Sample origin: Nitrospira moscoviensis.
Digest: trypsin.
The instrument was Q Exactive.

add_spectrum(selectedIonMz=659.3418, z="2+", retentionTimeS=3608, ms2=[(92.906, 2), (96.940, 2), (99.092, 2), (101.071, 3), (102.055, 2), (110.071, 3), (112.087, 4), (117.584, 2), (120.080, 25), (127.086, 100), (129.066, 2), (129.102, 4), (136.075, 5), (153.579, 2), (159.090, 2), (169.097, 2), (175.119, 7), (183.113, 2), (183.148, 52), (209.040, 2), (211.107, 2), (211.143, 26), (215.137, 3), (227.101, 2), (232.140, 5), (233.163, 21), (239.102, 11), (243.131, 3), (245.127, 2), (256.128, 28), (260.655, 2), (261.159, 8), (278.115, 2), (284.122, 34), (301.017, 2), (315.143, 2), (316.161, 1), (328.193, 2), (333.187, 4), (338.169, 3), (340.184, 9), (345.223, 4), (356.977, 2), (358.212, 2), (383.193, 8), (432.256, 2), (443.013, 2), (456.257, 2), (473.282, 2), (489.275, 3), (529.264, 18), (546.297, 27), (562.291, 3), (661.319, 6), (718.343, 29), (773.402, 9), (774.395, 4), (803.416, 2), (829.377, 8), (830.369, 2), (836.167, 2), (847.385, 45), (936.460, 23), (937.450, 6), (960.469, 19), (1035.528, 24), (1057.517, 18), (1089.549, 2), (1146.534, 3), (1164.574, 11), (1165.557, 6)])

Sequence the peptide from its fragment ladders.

The precursor ion (m/z 659.3418, charge 2+) has a neutral mass of 1316.669 Da.

y ladder, read from the C-terminal end, beginning with water plus a proton (19.018):
y1 175.119: +156.101 = R
y2 232.140: +57.021 = G
y3 333.187: +101.047 = T
y4 432.256: +99.069 = V
y5 489.275: +57.019 = G
y6 546.297: +57.022 = G
y7 661.319: +115.022 = D
y8 718.343: +57.024 = G
y9 847.385: +129.042 = E
y10 960.469: +113.084 = L/I
y11 1057.517: +97.048 = P
The whole peptide (MH+) lies 260.16 above the last y ion, matching tentatively F + L/I, order unknown

b ladder, read from the N-terminal end, beginning with a proton (1.007):
b2 261.159: +260.152 = tentatively F + L/I, order unknown
b3 358.212: +97.053 = P

The steps fix [gap 260.152]PLEGDGGVTGR, where a mass stands for residues that they leave open. Read L as L or I.

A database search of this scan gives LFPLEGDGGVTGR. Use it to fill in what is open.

260.152: LF, 260.152 by calculation
The whole peptide comes to 1316.672 Da, against 1316.669 measured.

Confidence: 0.99
Ions assigned:
y9: 847.385
y8: 718.343
y6: 546.297
Imm-F: 120.080
a2: 233.163
y10: 960.469
y11 2+: 529.264
y11: 1057.517
internal PLE: 340.184
y9-H2O: 829.377
b2: 261.159
y1: 175.119
y7: 661.319
y2: 232.140
y3: 333.187
Imm-R-NH3: 112.087
y5: 489.275
Imm-E: 102.055
y4: 432.256
b3: 358.212
y9-NH3: 830.369
y3-NH3: 316.161